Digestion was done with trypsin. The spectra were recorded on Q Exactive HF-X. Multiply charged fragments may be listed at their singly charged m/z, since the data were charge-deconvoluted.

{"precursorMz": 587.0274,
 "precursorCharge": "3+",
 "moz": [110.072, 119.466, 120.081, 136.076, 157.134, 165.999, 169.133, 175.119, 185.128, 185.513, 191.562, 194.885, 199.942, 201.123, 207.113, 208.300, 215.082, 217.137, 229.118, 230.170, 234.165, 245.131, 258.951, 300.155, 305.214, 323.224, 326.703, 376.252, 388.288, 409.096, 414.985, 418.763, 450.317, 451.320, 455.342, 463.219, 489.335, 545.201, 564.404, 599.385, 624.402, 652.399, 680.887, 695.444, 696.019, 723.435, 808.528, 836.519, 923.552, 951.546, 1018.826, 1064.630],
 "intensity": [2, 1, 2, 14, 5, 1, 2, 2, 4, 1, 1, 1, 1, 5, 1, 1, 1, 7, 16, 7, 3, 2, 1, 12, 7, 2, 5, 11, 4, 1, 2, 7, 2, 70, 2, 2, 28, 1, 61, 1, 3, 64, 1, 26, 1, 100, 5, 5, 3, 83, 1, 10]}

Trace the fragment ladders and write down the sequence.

For precursor m/z 587.0274 and charge 3+: neutral mass 1758.060 Da.

Reading from the C-terminal end, the y series starts at water plus a proton (19.018):
y1 451.320: +432.302 = K(+304.21)
y2 564.404: +113.084 = L/I
y3 695.444: +131.040 = M
y4 808.528: +113.084 = L/I
y5 923.552: +115.024 = D
Interval from the last y ion to the full peptide (MH+): 835.52 = a gap, not read here

b-ion series, N-terminus onward, starting at 1.007 (a proton):
b1 376.252: +375.245 = A with the terminal +304.21
b2 489.335: +113.083 = L/I
b3 652.399: +163.064 = Y
b4 723.435: +71.036 = A
b5 836.519: +113.084 = L/I
b6 951.546: +115.027 = D
b7 1064.630: +113.084 = L/I
From the last b ion up to MH+ less water: 676.43 = a gap, not read here

For the matched peptide, [+304.2071]-ALYAIDLMLK[+304.2071], the calculated mass is 1758.061 Da. The masses do not tell L from I, so that choice is not read from the ladders.

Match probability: 99%
Identified fragments:
136.076	imm(Y)
157.134	internal AI-CO
185.128	internal AI
201.123	internal ID-CO
217.137	internal LM-CO
229.118	internal ID
245.131	internal LM
300.155	internal AID
305.214	cleaved tag
376.252	b1
451.320	y1
463.219	internal YAID
489.335	b2
564.404	y2
624.402	a3
652.399	b3
695.444	y3
723.435	b4
808.528	y4
836.519	b5
923.552	y5
951.546	b6
1064.630	b7